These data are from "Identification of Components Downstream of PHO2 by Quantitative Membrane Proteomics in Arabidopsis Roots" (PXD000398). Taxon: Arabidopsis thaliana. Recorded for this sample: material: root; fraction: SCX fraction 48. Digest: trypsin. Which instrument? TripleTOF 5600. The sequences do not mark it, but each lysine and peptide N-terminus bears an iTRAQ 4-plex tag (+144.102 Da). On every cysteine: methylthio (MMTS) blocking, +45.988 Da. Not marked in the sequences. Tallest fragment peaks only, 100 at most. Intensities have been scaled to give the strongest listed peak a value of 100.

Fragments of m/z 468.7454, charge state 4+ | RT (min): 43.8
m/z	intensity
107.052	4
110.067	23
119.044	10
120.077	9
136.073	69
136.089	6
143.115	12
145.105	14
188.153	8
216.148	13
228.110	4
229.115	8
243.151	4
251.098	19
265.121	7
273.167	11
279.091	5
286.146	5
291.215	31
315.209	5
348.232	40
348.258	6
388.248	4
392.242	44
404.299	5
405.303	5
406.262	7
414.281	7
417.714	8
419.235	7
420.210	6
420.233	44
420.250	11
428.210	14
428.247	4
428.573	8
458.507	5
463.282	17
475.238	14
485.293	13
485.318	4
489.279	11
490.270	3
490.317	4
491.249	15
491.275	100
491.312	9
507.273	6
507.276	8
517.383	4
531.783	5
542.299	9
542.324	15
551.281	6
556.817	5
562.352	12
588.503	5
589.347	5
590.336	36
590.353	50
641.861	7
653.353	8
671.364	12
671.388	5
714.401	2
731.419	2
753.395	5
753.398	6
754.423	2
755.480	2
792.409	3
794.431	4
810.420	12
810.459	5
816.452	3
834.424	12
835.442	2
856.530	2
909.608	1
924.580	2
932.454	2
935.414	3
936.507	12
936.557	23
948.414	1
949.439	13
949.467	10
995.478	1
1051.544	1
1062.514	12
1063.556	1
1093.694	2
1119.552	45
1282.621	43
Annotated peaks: 291.215 -> y(1) | 348.232 -> y(2) | 485.293 -> y(3) | 243.151 -> y(3)^2 | 542.324 -> y(4) | 671.364 -> y(5) | 834.424 -> y(6) | 417.714 -> y(6)^2 | 949.439 -> y(7) | 1062.514 -> y(8) | 1119.552 -> y(9) | 1282.621 -> y(10) | 428.210 -> y(10)^3 | 216.148 -> b(1) | 273.167 -> b(2) | 420.233 -> b(3) | 491.275 -> b(4) | 590.336 -> b(5) | 753.398 -> b(6) | 810.420 -> b(7) | 653.353 -> y(5)-H2O | 551.281 -> y(9)-H2O^2 | 792.409 -> b(7)-H2O | 188.153 -> a(1) | 392.242 -> a(3)
Sequence: AGFAVYGIDYEGHGK
Conf.: firm
Alternative assignments: none in contention
Modifications: only the fixed ones | Molecular formula: C81[13C]6H126N20[15N]2O24 | Precursor error: +3.6 ppm | Explained intensity: 50% | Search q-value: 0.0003 | Measured neutral mass: 1870.952 Da | Order taken from the database: none